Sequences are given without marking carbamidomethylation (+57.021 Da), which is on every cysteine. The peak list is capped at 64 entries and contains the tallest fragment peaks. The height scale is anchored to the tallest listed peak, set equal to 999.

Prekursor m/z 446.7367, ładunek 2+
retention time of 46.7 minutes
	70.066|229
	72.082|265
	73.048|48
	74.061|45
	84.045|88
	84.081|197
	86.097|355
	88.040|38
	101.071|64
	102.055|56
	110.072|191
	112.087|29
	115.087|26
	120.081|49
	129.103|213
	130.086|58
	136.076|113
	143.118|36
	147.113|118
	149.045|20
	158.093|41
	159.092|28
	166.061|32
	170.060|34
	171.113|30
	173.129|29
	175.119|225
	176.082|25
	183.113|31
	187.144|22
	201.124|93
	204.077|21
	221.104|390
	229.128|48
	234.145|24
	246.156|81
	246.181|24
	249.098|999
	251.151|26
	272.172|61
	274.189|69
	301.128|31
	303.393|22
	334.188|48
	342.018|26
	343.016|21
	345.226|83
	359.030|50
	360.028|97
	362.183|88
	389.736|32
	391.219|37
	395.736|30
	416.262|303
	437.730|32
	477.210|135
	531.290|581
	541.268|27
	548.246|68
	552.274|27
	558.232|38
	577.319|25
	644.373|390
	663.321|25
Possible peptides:
- (-17.03)-QHIDAVAR, probability 99%
Elemental formula: C38H61N13O12 | Calculated mass: 891.4563 Da | Precursor error: +2.9 ppm | Share of listed intensity explained: 69% | Source protein: ATP-dependent RNA helicase DDX24 (DDX24, Q9GZR7) | Order not shown by the fragments: none
Matched peaks:
	70.066|229 none
	72.082|265 V immonium
	73.048|48 none
	74.061|45 none
	84.045|88 a1
	84.081|197 none
	86.097|355 L/I immonium
	88.040|38 D immonium
	101.071|64 Q immonium
	102.055|56 none
	110.072|191 H immonium
	112.087|29 R-NH3 immonium
	115.087|26 none
	120.081|49 none
	129.103|213 none
	130.086|58 none
	136.076|113 none
	143.118|36 internal-AV-CO
	147.113|118 none
	149.045|20 none
	158.093|41 y1-NH3
	159.092|28 none
	166.061|32 none
	170.060|34 none
	171.113|30 internal-AV
	173.129|29 none
	175.119|225 y1
	176.082|25 none
	183.113|31 none
	187.144|22 none
	201.124|93 none
	204.077|21 none
	221.104|390 a2
	229.128|48 y2-NH3
	234.145|24 none
	246.156|81 y2
	246.181|24 none
	249.098|999 b2
	251.151|26 internal-HI
	272.172|61 none
	274.189|69 none
	301.128|31 none
	303.393|22 none
	334.188|48 a3
	342.018|26 none
	343.016|21 none
	345.226|83 y3
	359.030|50 none
	360.028|97 none
	362.183|88 b3
	389.736|32 none
	391.219|37 y7²⁺
	395.736|30 none
	416.262|303 y4
	437.730|32 prec-H2O²⁺
	477.210|135 b4
	531.290|581 y5
	541.268|27 none
	548.246|68 b5
	552.274|27 none
	558.232|38 none
	577.319|25 none
	644.373|390 y6
	663.321|25 none

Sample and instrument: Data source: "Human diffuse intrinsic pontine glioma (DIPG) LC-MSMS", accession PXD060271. The biological material was derived from Homo sapiens. The protease used was trypsin. Fragmentation: HCD; instrument: Q Exactive HF.